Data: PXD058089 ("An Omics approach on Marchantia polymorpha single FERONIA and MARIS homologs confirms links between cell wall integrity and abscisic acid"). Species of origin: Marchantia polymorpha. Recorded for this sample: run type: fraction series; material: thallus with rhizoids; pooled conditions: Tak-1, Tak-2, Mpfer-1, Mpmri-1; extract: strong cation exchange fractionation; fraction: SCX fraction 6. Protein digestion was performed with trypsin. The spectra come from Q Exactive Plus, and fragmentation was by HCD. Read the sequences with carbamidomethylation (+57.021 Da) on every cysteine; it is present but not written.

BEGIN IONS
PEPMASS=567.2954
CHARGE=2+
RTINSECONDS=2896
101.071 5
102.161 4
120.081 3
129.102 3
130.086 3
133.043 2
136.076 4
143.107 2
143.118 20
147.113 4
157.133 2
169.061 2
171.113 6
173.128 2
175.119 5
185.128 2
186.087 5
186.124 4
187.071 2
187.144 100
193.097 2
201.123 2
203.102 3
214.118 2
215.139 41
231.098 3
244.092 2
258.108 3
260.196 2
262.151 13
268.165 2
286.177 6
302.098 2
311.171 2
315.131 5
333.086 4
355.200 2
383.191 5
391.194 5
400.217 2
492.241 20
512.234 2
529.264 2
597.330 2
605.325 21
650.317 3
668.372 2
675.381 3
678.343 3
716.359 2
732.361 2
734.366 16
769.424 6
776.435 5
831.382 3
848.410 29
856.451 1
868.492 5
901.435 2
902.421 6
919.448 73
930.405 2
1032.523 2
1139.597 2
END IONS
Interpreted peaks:
| m/z | ion |
|---|---|
| 175.119 | y1 |
| 262.151 | y2 |
| 391.194 | y3 |
| 492.241 | y4 |
| 605.325 | y5 |
| 734.366 | y6 |
| 848.410 | y7 |
| 919.448 | y8 |
| 1032.523 | y9 |
| 215.139 | b2 |
| 286.177 | b3 |
| 400.217 | b4 |
| 529.264 | b5 |
| 716.359 | y6-H2O |
| 831.382 | y7-NH3 |
| 901.435 | y8-H2O |
| 902.421 | y8-NH3 |
| 268.165 | b3-H2O |
| 383.191 | b4-NH3 |
| 512.234 | b5-NH3 |
| 187.144 | a2 |
| 157.133 | internal LA-CO |
| 185.128 | internal LA |
| 186.087 | internal AN |
| 203.102 | internal TE-CO |
| 231.098 | internal TE |
| 244.092 | internal NE |
| 315.131 | internal ANE |
Best hit: TLANELTESR
Confidence: high
PTMs: none; Elemental formula: C46H80N14O19; Calculated monoisotopic mass: 1132.5724 Da; Intensity explained: 76%; Bond coverage: 9 of 9; From protein: Protein transport protein SEC23 (AXG93_3719s1380, A0A176VM71); Precursor neutral mass: 1132.576 Da